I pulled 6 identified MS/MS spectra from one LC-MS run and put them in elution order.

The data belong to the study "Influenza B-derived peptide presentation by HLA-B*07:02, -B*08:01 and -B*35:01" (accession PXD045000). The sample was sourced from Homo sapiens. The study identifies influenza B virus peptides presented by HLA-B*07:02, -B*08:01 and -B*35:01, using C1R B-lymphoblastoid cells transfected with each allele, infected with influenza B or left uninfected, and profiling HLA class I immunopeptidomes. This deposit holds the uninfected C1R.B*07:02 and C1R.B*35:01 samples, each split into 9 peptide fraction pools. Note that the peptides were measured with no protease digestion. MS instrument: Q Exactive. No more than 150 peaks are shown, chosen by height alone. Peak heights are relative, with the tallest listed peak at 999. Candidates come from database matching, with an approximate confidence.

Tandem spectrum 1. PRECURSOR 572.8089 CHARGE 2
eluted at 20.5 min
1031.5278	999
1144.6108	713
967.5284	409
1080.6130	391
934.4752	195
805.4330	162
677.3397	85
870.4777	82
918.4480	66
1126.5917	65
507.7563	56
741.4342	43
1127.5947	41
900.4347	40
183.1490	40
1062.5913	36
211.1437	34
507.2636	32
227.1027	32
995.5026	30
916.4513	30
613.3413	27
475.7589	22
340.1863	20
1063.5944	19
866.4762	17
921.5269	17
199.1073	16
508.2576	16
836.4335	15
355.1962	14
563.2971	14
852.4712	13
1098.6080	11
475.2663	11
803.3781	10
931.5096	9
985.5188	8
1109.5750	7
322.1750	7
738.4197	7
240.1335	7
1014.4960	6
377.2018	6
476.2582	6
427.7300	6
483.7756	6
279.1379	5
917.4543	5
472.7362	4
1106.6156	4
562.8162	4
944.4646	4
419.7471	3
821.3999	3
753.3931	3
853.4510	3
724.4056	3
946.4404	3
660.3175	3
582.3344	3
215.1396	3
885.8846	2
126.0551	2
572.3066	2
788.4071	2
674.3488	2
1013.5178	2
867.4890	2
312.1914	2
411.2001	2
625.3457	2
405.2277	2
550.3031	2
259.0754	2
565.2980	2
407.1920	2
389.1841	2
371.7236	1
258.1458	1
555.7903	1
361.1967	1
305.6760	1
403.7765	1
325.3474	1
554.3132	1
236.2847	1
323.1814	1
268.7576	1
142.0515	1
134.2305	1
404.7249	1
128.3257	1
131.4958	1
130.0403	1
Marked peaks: y2 279.1379 | y3 407.1920 | y4 563.2971 | y5 677.3397 | y6 805.4330 | y7 934.4752 | y8 1031.5278 | b2 211.1437 | b3 340.1863 | b6 738.4197 | b7 866.4762 | b8 1013.5178 | b8^2+ 507.2636 | y2-CH4SO 215.1396 | y3-H2O 389.1841 | y5-CH4SO 613.3413 | y5-NH3 660.3175 | y6-CH4SO 741.4342 | y6-NH3 788.4071 | y7-CH4SO 870.4777 | y8-CH4SO 967.5284 | y8-NH3 1014.4960 | y8-NH3^2+ 507.7563 | b3-H2O 322.1750 | b5-NH3 565.2980 | b8-H2O 995.5026 | a2 183.1490 | a3 312.1914 | a8 985.5188 | prec 1144.6108 | int(PE-CO) 199.1073 | int(PE) 227.1027 | int(EK-H2O) 240.1335 | int(EK) 258.1458 | int(PEK) 355.1962 | b3-H2O isotope 323.1814 | y8-NH3^2+ isotope 508.2576
Proposed peptide: LPEKNRQM(ox)L, 0.99

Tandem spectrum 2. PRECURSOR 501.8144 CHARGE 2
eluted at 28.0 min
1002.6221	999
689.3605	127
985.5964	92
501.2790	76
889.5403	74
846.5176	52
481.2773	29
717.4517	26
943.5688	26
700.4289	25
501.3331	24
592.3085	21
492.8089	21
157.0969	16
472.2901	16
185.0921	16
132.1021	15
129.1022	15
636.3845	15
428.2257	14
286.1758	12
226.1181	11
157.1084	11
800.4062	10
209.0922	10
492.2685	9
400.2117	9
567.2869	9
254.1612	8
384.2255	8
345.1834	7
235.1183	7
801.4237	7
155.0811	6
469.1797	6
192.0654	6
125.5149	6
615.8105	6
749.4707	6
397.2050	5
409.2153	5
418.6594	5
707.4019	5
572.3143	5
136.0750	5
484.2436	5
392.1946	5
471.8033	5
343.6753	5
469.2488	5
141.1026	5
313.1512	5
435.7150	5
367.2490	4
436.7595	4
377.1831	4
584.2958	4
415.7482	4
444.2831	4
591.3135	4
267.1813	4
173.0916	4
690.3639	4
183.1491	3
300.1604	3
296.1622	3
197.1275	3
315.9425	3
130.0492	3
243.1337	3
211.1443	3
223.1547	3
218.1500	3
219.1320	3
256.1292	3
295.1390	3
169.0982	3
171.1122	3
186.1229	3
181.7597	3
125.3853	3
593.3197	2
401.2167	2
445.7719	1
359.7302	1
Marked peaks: y1 132.1021 | y3 286.1758 | y6 636.3845 | y7 749.4707 | y8 846.5176 | b2 254.1612 | b3 367.2490 | b6 717.4517 | y2-H2O 171.1122 | b6-NH3 700.4289 | prec-H2O^2+ 492.8089 | prec 1002.6221
Proposed peptide: RPLPPRPGL, 0.90

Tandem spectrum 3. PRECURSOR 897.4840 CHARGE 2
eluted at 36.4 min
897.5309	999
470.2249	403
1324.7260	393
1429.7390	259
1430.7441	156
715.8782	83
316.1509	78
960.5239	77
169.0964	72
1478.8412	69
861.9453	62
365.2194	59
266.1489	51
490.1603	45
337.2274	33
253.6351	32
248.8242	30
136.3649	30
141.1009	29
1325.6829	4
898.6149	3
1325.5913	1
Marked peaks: y3 316.1509 | y5 470.2249 | y16 1429.7390 | y19^2+ 861.9453 | b2 169.0964 | b3 266.1489 | b4 365.2194 | b15 1324.7260 | a2 141.1009 | y16 isotope 1430.7441
Proposed peptide: APPVPPVKPGAGAANPGPAE, 0.90

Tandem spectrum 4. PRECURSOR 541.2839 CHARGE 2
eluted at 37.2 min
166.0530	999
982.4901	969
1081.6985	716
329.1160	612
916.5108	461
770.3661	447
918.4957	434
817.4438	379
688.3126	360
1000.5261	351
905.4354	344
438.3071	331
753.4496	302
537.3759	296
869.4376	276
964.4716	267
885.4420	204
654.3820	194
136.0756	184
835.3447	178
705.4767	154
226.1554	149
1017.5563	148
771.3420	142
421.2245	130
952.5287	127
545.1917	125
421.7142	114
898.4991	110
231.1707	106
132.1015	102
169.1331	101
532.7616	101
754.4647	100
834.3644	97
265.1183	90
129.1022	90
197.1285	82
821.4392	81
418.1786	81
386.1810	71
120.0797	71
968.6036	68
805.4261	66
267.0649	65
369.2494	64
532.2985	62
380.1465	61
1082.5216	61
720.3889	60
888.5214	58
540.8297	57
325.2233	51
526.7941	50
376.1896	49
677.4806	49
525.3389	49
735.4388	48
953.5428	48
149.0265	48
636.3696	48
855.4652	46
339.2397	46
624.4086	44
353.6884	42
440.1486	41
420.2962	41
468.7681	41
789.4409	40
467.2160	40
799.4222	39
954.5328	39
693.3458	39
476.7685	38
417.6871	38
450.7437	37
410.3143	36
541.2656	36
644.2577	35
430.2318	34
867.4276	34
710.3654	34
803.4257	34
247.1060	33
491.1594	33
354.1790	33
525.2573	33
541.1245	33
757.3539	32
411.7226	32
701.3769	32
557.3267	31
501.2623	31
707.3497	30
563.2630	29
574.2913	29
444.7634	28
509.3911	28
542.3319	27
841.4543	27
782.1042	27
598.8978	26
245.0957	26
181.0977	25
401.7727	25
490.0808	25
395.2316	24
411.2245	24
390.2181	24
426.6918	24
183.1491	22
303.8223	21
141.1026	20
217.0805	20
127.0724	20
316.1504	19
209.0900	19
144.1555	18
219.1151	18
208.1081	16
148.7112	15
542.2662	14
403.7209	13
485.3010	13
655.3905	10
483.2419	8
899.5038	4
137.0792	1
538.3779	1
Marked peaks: y1 166.0530 | y2 329.1160 | y4 545.1917 | y5 644.2577 | y7 885.4420 | y8 982.4901 | b2 197.1285 | b3 325.2233 | b4 438.3071 | b5 537.3759 | b6 624.4086 | b7 753.4496 | b8 916.5108 | y2-CH4SO 265.1183 | y3-H2O 440.1486 | y6-CH4SO 693.3458 | y7-CH4SO 821.4392 | y7-H2O 867.4276 | y8-CH4SO 918.4957 | y8-H2O 964.4716 | b4-H2O 420.2962 | b7-H2O 735.4388 | b8-H2O 898.4991 | a2 169.1331 | a4 410.3143 | a8 888.5214 | int(SE) 217.0805 | int(PK) 226.1554 | int(VSE) 316.1504 | int(PKL) 339.2397 | int(SEY) 380.1465 | int(PKLVS) 525.3389 | int(PKLVSE) 654.3820 | immonium Y 136.0756 | immonium Y isotope 137.0792 | b5 isotope 538.3779 | int(PKLVSE) isotope 655.3905 | b8-H2O isotope 899.5038
Proposed peptide: VPKLVSEYM(ox), 0.99

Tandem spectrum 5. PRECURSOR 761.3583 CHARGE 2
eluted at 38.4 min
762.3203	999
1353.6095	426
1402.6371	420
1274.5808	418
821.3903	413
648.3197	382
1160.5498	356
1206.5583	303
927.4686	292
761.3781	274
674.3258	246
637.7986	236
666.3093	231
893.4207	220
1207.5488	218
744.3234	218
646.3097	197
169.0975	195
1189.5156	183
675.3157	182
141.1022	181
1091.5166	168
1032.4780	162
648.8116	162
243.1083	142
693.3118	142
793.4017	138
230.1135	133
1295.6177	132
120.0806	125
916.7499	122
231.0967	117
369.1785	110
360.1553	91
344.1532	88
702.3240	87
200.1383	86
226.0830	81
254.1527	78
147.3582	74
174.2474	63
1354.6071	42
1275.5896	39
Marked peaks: y9 1091.5166 | y10 1206.5583 | y11 1353.6095 | b2 169.0975 | b6 674.3258 | b7 821.3903 | b9 1032.4780 | b10 1160.5498 | b11 1274.5808 | b11^2+ 637.7986 | b12 1402.6371 | y2-H2O 230.1135 | y2-NH3 231.0967 | y3-H2O 344.1532 | y10-NH3 1189.5156 | b12-NH3^2+ 693.3118 | a2 141.1022 | int(NQ) 243.1083 | int(PFD) 360.1553 | immonium F 120.0806 | b11 isotope 1275.5896 | y11 isotope 1354.6071
Proposed peptide: APFDSRFPNQNQT, 0.99

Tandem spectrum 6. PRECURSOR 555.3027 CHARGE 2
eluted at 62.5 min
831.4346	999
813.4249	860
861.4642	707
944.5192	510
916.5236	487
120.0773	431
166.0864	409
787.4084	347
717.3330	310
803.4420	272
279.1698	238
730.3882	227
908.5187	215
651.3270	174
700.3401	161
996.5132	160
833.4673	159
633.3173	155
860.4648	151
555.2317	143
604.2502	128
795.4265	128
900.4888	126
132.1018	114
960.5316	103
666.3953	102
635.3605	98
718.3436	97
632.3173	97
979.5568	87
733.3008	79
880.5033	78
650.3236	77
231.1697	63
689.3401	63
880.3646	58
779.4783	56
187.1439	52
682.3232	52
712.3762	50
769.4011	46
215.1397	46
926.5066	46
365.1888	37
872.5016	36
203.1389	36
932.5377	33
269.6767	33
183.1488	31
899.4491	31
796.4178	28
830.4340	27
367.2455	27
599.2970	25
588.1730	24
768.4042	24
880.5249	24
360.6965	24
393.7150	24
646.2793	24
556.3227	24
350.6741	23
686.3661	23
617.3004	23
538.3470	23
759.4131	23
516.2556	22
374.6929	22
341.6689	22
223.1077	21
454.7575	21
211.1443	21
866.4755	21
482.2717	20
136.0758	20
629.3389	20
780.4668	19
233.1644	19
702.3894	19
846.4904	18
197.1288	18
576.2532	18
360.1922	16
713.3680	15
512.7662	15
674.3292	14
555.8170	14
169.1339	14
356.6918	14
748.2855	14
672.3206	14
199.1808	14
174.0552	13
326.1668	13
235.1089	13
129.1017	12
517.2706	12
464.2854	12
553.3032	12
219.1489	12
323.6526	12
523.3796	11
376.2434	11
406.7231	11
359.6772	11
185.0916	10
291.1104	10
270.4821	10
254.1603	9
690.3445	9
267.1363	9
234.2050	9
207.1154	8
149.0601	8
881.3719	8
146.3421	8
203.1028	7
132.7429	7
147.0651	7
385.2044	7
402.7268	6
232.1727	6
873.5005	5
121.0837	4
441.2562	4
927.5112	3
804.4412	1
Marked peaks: y1 166.0864 | y2 279.1698 | y8 996.5132 | b2 211.1443 | b3 367.2455 | b4 482.2717 | b5 629.3389 | b6 730.3882 | b7 831.4346 | b8 944.5192 | b6-H2O 712.3762 | b6-NH3 713.3680 | b6-H2O^2+ 356.6918 | b7-H2O 813.4249 | b8-H2O 926.5066 | a2 183.1488 | a6 702.3894 | a7 803.4420 | a8 916.5236 | int(PRDF) 516.2556 | int(PRDFT) 617.3004 | a7 isotope 804.4412 | b8-H2O isotope 927.5112
Proposed peptide: IPRDFTTLF, 0.99